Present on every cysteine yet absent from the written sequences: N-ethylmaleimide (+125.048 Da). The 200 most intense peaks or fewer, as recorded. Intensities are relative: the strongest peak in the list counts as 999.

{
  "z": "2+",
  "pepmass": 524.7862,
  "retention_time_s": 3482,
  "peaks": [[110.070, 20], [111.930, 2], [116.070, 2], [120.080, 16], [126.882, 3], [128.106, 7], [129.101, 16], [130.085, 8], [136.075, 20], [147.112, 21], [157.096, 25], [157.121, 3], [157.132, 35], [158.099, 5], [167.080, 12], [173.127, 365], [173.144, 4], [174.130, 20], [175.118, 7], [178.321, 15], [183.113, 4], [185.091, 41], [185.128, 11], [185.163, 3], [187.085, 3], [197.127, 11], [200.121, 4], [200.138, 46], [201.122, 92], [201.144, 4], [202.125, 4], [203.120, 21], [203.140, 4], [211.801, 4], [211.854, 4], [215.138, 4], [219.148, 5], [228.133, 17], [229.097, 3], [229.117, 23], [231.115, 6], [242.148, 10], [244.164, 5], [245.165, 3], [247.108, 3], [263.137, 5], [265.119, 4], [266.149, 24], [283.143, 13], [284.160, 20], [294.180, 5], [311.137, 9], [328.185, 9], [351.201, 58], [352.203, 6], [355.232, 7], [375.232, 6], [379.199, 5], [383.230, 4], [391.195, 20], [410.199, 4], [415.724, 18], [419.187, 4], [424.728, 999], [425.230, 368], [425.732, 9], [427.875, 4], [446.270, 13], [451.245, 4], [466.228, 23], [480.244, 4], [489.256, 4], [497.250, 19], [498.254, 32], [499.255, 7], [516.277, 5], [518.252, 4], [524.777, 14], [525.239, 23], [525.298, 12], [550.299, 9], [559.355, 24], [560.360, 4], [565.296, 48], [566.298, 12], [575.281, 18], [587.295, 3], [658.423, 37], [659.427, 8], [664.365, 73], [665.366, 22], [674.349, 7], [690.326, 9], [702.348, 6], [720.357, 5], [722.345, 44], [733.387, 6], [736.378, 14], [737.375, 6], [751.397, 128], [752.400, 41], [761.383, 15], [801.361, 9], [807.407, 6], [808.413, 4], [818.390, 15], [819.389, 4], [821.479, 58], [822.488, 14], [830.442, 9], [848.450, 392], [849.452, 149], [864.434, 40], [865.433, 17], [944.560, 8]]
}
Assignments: 147.112 y1+, 294.180 y2+, 351.201 y3+, 466.228 y4+, 565.296 y5+, 664.365 y6+, 751.397 y7+, 848.450 y8+, 424.728 y8++, 201.122 b2+, 129.101 y1-H2O+, 130.085 y1-NH3+, 733.387 y7-H2O+, 830.442 y8-H2O+, 415.724 y8-H2O++, 183.113 b2-H2O+, 173.127 a2+, 516.277 precursor-NH3++, 157.096 internal-PS-CO, 167.080 internal-PS-H2O, 185.091 internal-PS, 266.149 internal-PSV-H2O, 284.160 internal-PSV, 383.230 internal-PSVV, 498.254 internal-PSVVD, 120.080 Imm-F, 158.099 internal-PS-CO isotope, 174.130 a2+ isotope, 202.125 b2+ isotope, 352.203 y3+ isotope, 425.230 y8++ isotope, 425.732 y8++ 2nd isotope, 499.255 internal-PSVVD isotope, 566.298 y5+ isotope, 665.366 y6+ isotope, 752.400 y7+ isotope, 849.452 y8+ isotope
Peptide call: SIPSVVDGFK [very high]
Mods: none
Molecular formula: C48H77N11O15
Error: -2.1 ppm
Precursor neutral mass: 1047.558 Da
Order not shown by the fragments: S1-I2

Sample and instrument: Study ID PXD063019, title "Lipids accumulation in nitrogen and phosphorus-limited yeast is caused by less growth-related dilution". The study covers Yarrowia lipolytica and Rhodotorula toruloides. The study tests whether lipid accumulation in nitrogen- or phosphorus-limited oleaginous yeasts comes from higher lipid biosynthetic flux or from less dilution by growth, using 13C-glucose tracing and quantitative proteomics in Rhodotorula toruloides and Yarrowia lipolytica. These runs are label-free, absolute-quantification proteomics of R. toruloides lysate spiked with the UPS2 standard and fractionated by reverse-phase HPLC. Sample details: strain: IFO0880; material: cells; method: label-free data-dependent acquisition, Orbitrap Fusion Lumos. Digestion: trypsin. Peptide fragmentation: HCD.